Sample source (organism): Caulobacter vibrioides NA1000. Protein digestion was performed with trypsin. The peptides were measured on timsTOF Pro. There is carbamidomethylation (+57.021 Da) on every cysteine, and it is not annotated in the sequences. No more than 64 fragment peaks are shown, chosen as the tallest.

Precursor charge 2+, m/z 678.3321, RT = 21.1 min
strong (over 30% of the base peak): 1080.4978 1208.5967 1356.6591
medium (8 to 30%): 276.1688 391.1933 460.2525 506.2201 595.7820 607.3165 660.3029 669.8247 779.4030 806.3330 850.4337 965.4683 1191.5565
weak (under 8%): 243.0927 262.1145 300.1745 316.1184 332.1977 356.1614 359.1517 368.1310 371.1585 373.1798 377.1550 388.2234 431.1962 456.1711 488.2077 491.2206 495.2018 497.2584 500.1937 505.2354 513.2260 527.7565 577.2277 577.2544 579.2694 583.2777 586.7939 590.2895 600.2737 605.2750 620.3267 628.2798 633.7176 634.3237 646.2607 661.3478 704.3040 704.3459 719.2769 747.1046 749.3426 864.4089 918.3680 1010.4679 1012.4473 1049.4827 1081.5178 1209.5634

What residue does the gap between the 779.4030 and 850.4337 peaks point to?
The spacing comes out at 71.0307. That corresponds to alanine (A), residue mass 71.0371.

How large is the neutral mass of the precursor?
In daltons, 1354.650, from (m/z − 1.00728) × 2.

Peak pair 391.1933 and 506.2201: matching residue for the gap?
The two peaks differ by 115.0268; this matches aspartate (D), residue mass 115.0269.

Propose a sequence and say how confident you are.
FKDDATAFNAQK
Certainty: very high, 99%
Alternative assignments: -

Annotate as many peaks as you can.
[(276.1688, "b2"), (359.1517, "int KDD"), (373.1798, "b3-H2O"), (391.1933, "b3"), (460.2525, "y4"), (488.2077, "b4-H2O"), (506.2201, "b4"), (577.2544, "b5"), (590.2895, "y5-NH3"), (595.7820, "y11-H2O^2"), (605.2750, "b11^2"), (607.3165, "y5"), (660.3029, "b6-H2O"), (669.8247, "precursor-NH3^2"), (749.3426, "b7"), (779.4030, "y7"), (850.4337, "y8"), (965.4683, "y9"), (1010.4679, "b9"), (1080.4978, "y10"), (1191.5565, "b11-H2O"), (1208.5967, "y11"), (1209.5634, "b11")]